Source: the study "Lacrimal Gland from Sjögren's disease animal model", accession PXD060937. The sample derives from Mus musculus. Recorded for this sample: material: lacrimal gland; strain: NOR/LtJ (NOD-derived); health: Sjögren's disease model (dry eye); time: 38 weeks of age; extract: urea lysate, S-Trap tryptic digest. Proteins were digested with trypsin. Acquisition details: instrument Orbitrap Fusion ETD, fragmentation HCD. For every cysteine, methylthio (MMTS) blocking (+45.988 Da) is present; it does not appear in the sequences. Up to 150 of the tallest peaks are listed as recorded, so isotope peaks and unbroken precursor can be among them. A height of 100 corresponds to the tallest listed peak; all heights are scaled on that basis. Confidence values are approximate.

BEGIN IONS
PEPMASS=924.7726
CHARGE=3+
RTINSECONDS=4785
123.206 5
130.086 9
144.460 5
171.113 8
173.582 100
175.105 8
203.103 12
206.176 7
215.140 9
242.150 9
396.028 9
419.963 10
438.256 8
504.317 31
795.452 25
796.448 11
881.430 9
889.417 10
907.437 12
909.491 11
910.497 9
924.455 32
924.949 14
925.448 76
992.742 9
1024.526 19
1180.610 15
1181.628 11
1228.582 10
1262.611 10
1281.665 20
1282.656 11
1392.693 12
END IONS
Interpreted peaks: 504.317: y4; 795.452: y7 +PGH; 909.491: y8 +N; 1024.526: y9 +D; 1180.610: y11 +GV; 1281.665: y12 +T; 203.103: b2 +TT; 130.086: y1-NH3; 1392.693: y13-NH3; 1228.582: y22-NH3++; 175.105: a2; 215.140: internal TL; 242.150: internal IQ; 796.448: y7 isotope; 910.497: y8 isotope
Potential peptides:
1. TTPTGWTLDQCIQTGVDNPGHPFIK (0.90)
Formula: C122H186N32O38S2; Precursor mass error: -3.2 ppm; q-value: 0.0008